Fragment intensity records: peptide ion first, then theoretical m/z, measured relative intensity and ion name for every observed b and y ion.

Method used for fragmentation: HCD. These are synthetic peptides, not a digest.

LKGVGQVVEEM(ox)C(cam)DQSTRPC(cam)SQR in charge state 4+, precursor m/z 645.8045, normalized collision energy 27
(242.186, 8) b2
(341.716, 12) b7 2+
(398.276, 6) b4
(455.771, 8) b9 2+
(465.535, 5) y11 3+
(496.241, 15) y8 2+
(514.547, 17) y12 3+
(557.561, 14) y13 3+
(560.270, 36) y9 2+
(583.356, 30) b6
(617.783, 32) y10 2+
(633.598, 19) y15 3+
(647.293, 9) y5
(666.621, 6) y16 3+
(682.425, 52) b7
(697.799, 72) y11 2+
(771.316, 40) y12 2+
(781.493, 19) b8
(835.838, 37) y13 2+
(900.359, 100) y14 2+
(910.536, 8) b9
(949.893, 30) y15 2+
(999.427, 10) y16 2+

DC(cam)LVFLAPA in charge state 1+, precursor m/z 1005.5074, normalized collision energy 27
(187.108, 33) y2
(258.145, 10) y3
(276.065, 31) b2
(389.149, 100) b3
(488.217, 97) b4
(518.297, 6) y5
(635.286, 77) b5
(748.370, 74) b6
(819.407, 62) b7

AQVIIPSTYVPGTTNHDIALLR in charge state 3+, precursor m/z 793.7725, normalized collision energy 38
(175.119, 17) y1
(200.103, 98) b2
(288.203, 3) y2
(299.171, 91) b3
(412.255, 25) b4
(419.251, 2) y7 2+
(472.324, 5) y4
(577.320, 2) y10 2+
(585.408, 22) y5
(654.357, 25) y12 2+
(700.435, 7) y6
(837.494, 6) y7
(951.537, 3) y8
(1052.585, 2) y9
(1210.654, 8) y11
(1307.707, 100) y12
(1406.775, 7) y13

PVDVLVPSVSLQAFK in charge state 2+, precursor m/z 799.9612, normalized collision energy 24
(147.113, 1) y1
(197.128, 9) b2
(294.181, 1) y2
(312.155, 29) b3
(365.218, 2) y3
(411.224, 39) b4
(488.777, 1) y9 2+
(493.277, 1) y4
(524.308, 59) b5
(538.311, 1) y10 2+
(606.361, 1) y5
(623.376, 63) b6
(693.393, 3) y6
(720.429, 1) b7
(792.461, 1) y7
(807.461, 1) b8
(879.493, 2) y8
(906.529, 1) b9
(976.546, 100) y9
(993.562, 1) b10
(1075.615, 22) y10
(1188.699, 13) y11
(1234.704, 1) b12
(1287.767, 2) y12
(1305.741, 1) b13
(1402.794, 7) y13
(1452.810, 1) b14
(1501.862, 1) y14

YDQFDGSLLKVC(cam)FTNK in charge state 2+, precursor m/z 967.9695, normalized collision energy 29
(147.113, 19) y1
(261.156, 55) y2
(279.098, 27) b2
(362.203, 42) y3
(407.156, 80) b3
(509.272, 36) y4
(554.225, 24) b4
(633.847, 29) y11 2+
(669.302, 85) y5
(691.361, 15) y12 2+
(764.895, 33) y13 2+
(768.371, 67) y6
(813.305, 9) b7
(828.924, 66) y14 2+
(886.438, 32) y15 2+
(896.466, 84) y7
(926.389, 14) b8
(1009.550, 58) y8
(1039.473, 17) b9
(1122.634, 38) y9
(1209.666, 22) y10
(1266.688, 100) y11
(1381.714, 59) y12
(1426.667, 10) b12
(1528.783, 33) y13
(1573.736, 6) b13
(1674.783, 9) b14
(1788.826, 6) b15

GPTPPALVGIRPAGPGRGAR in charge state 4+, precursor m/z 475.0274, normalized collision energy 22
(155.081, 11) b2
(175.119, 1) y1
(256.129, 19) b3
(353.182, 1) b4
(388.895, 1) y12 3+
(419.736, 1) y9 2+
(421.918, 1) y13 3+
(459.613, 1) y14 3+
(483.292, 2) y15 3+
(515.643, 48) y16 3+
(547.994, 100) y17 3+
(581.676, 27) y18 3+
(582.839, 1) y12 2+
(632.373, 1) y13 2+
(724.434, 1) y15 2+
(772.960, 1) y16 2+

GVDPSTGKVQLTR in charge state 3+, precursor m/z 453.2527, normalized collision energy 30
(157.097, 28) b2
(175.119, 8) y1
(272.124, 12) b3
(276.167, 4) y2
(308.692, 1) y5 2+
(369.177, 1) b4
(372.740, 3) y6 2+
(389.251, 8) y3
(401.251, 12) y7 2+
(451.775, 25) y8 2+
(495.291, 50) y9 2+
(517.309, 17) y4
(543.817, 100) y10 2+
(592.320, 4) b12 2+
(601.330, 29) y11 2+
(616.378, 20) y5
(744.473, 5) y6
(801.494, 13) y7
(902.542, 9) y8
(989.574, 9) y9

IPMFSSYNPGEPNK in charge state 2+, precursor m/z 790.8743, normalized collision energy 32
(147.113, 7) y1
(211.144, 33) b2
(261.156, 12) y2
(342.185, 14) b3
(358.208, 100) y3
(487.251, 5) y4
(489.253, 8) b4
(544.273, 6) y5
(576.285, 3) b5
(641.325, 100) y6
(734.332, 41) y13 2+
(755.368, 25) y7
(826.380, 3) b7
(918.432, 18) y8
(940.423, 13) b8
(1005.464, 25) y9
(1092.496, 56) y10
(1223.540, 6) b11
(1239.564, 66) y11
(1370.604, 39) y12
(1467.657, 9) y13

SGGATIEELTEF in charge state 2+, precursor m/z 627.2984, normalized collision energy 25
(166.086, 100) y1
(202.082, 7) b3
(273.119, 12) b4
(295.129, 16) y2
(374.167, 12) b5
(396.177, 24) y3
(487.251, 15) b6
(509.261, 10) y4
(616.294, 13) b7
(638.303, 7) y5
(745.336, 26) b8
(767.346, 8) y6
(858.420, 29) b9
(959.468, 17) b10
(1088.511, 9) b11

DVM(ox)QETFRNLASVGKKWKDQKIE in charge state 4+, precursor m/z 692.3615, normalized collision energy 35
(148.060, 100) y1
(215.103, 60) b2
(261.145, 40) y2
(362.138, 22) b3
(389.239, 18) y3
(517.298, 14) y4
(601.848, 5) y9 2+
(630.359, 10) y10 2+
(716.736, 5) y18 3+
(723.409, 9) y12 2+
(760.420, 16) y6
(802.436, 7) y20 3+
(815.470, 7) y14 2+
(851.448, 7) y21 3+
(946.499, 11) y7